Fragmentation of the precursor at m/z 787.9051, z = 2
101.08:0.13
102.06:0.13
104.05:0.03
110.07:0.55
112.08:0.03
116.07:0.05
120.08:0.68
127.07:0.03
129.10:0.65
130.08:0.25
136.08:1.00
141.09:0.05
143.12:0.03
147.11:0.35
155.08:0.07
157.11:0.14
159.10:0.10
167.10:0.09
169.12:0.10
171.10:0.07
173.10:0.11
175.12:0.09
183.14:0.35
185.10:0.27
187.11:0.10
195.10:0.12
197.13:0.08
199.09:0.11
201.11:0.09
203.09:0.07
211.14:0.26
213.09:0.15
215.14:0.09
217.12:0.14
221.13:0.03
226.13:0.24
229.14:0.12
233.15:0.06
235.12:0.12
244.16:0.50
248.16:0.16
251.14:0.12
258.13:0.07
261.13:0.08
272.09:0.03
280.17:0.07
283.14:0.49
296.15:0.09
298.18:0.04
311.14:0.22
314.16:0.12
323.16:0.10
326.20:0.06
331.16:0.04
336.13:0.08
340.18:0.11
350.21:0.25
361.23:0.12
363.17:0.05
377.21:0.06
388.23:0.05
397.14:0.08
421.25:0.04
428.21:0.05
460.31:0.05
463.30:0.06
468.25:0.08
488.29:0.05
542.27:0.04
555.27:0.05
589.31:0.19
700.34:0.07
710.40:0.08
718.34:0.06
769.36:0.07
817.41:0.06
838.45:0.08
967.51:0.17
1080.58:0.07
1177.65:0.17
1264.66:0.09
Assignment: YFSPLEQSYVITK [confident, 99%]
Mods: none; Theoretical neutral mass: 1573.8028 Da; Explained intensity: 39%; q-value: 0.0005; Observed mass: 1573.796 Da; Residues whose order the peaks leave open: Y1-F2, S8-Y9, V10-I11, T12-K13
Explained peaks:
E immonium 102.06
F immonium 120.08
y1-H2O 129.10
Y immonium 136.08
y2 248.16
int. SPL-H2O 280.17
a2 283.14
int. SPL 298.18
b2 311.14
int. PLE 340.18
y4 460.31
int. PLEQS 555.27
y10(2+) 589.31
y6 710.40
y7 838.45
y8 967.51
y9 1080.58
y10 1177.65
y11 1264.66

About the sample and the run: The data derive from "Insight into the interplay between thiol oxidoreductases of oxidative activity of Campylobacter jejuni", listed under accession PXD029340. The sample analysed here came from Campylobacter jejuni subsp. jejuni 81116. Periplasmic extracts (TSE osmotic shock), TCA precipitation, TCEP reduction, MMTS blocking, trypsin digestion, Oasis SPE; nanoAcquity UPLC BEH C18 (160 min ACN gradient) coupled to Q Exactive; pooled samples also measured in three m/z ranges. Sample conditions: strain: 81116; genome: CP000814; material: cells; extract: periplasmic proteins (osmotic shock, TCA precipitation); medium: BHI with 5% fetal bovine serum; time: 16-18 h; setting: microaerobic, 37 °C. The protease here was trypsin. Instrument used: Q Exactive.